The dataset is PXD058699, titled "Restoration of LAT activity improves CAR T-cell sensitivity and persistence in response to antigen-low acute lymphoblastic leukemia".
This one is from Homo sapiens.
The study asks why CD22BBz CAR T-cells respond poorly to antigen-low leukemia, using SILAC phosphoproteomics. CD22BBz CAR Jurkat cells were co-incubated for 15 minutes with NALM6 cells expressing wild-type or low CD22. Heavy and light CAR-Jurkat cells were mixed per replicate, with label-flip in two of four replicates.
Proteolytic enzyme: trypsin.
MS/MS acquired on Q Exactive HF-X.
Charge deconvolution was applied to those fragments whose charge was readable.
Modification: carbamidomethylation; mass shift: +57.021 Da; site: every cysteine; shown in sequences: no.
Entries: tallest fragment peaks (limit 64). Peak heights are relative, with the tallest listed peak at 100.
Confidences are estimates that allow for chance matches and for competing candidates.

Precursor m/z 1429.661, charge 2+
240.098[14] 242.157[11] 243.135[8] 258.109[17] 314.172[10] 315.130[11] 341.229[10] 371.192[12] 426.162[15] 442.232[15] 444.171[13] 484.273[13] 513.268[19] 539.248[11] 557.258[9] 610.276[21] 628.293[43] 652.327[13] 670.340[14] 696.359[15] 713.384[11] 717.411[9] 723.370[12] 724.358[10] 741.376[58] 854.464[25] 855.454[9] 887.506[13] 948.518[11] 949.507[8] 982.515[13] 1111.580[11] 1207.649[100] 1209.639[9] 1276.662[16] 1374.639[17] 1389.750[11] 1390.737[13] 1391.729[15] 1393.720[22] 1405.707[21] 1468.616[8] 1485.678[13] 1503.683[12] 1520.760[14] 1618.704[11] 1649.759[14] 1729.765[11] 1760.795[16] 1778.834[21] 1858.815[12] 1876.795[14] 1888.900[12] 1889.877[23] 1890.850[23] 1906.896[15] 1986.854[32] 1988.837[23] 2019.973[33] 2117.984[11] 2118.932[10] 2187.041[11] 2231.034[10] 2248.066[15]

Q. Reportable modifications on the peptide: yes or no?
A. Yes, it carries phosphorylation on S14 and a heavy SILAC label on R16.

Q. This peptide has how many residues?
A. Residues: 25.

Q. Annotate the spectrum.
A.
m/z 240.098: EQ-H2O internal
m/z 243.135: IE internal
m/z 258.109: EQ internal
m/z 314.172: b3
m/z 315.130: QAD internal
m/z 371.192: IEQ internal
m/z 442.232: b4
m/z 444.171: EQAD internal
m/z 513.268: b5
m/z 610.276: b6-H2O
m/z 628.293: b6
m/z 713.384: a7
m/z 723.370: b7-H2O
m/z 724.358: b7-NH3
m/z 741.376: b7
m/z 854.464: b8
m/z 982.515: b9
m/z 1111.580: b10
m/z 1207.649: y11
m/z 1276.662: y12-H3PO4
m/z 1374.639: y12
m/z 1405.707: y13-H3PO4
m/z 1485.678: y13-H2O
m/z 1503.683: y13
m/z 1520.760: y14-H3PO4
m/z 1618.704: y14
m/z 1649.759: y15-H3PO4
m/z 1729.765: y15-H2O
m/z 1778.834: y16-H3PO4
m/z 1858.815: y16-H2O
m/z 1876.795: y16
m/z 1906.896: y17-H3PO4
m/z 1986.854: y17-H2O
m/z 2019.973: y18-H3PO4
m/z 2231.034: y19
m/z 2248.066: y20-H3PO4

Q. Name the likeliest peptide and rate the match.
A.
1) AIEQADLLQEEDES(ph)PR(+6)SVLEEMGLA (0.98)

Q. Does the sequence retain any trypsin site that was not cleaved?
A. None.

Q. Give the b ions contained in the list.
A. b3, b4, b5, b6, b7, b8, b9 and b10.